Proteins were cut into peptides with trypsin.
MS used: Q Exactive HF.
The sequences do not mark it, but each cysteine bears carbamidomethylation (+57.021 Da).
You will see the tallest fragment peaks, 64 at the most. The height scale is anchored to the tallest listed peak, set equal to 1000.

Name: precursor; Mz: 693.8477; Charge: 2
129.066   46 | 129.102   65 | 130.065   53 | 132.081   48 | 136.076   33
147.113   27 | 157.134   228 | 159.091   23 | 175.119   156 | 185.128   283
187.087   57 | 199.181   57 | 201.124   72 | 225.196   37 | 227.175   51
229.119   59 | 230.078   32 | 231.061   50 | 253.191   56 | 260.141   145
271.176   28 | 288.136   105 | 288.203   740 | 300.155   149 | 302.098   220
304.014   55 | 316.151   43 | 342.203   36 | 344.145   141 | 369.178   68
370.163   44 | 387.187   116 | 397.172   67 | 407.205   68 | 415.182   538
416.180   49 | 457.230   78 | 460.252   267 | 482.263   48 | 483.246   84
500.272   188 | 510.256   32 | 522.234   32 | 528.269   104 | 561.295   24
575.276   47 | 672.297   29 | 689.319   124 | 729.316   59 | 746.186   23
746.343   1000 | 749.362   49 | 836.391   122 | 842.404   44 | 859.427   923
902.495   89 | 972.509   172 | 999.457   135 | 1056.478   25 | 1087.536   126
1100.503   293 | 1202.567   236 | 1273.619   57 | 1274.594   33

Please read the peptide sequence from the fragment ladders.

A neutral mass of 1385.681 Da follows from the precursor at m/z 693.8477 with charge 2+.

Stepping through the y ions from the C-terminus, beginning from water plus a proton (19.018):
y1 175.119: +156.101 = R
y2 288.203: +113.084 = L/I
y4 460.252: +172.049 = a gap that could be D + G
y5 575.276: +115.024 = D
y6 689.319: +114.043 = N
y7 746.343: +57.024 = G
y8 859.427: +113.084 = L/I
y9 972.509: +113.082 = L/I
y10 1087.536: +115.027 = D
y11 1202.567: +115.031 = D
From the final y ion to the whole peptide (MH+): 184.12 = a gap that could be A + L/I

b ions: N-terminus first, starting mass one proton (1.007):
b2 185.128: +184.121 = a gap that could be A + L/I
b3 300.155: +115.027 = D
b4 415.182: +115.027 = D
b5 528.269: +113.087 = L/I

Putting the steps together: (184.121 Da)DDLLGND(172.049 Da)LR. This is not a full sequence. Mass does not tell L from I, so L stands for either.

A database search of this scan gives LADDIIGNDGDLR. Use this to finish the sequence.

184.121: LA, 184.121 by calculation
172.049: GD, 172.048 by calculation
The peptide's calculated mass is 1385.679 Da.

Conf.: very strong, 99%
Identified fragments:
y1: 175.12
y2: 288.20
y4: 460.25
y5: 575.28
y6: 689.32
y7: 746.34
y8: 859.43
y9: 972.51
y10: 1087.54
y11: 1202.57
b2: 185.13
b3: 300.16
b4: 415.18
b5: 528.27
y2-NH3: 271.18
y6-NH3: 672.30
y7-NH3: 729.32
y8-NH3: 842.40
b4-H2O: 397.17
b5-H2O: 510.26
a2: 157.13
a4: 387.19
a5: 500.27
internal II-CO: 199.18
internal DI-CO: 201.12
internal II: 227.18
internal DI: 229.12
internal ND: 230.08
internal DD: 231.06
internal ADD: 302.10
internal DII: 342.20
internal DDI: 344.15
internal DDII: 457.23
Probably co-isolated: TWTYSNIDTMR (2+, m/z 694.32): b2 288.14, y3 407.21, y4 522.23, y6 749.36, y7 836.39, y8 999.46, y9 1100.50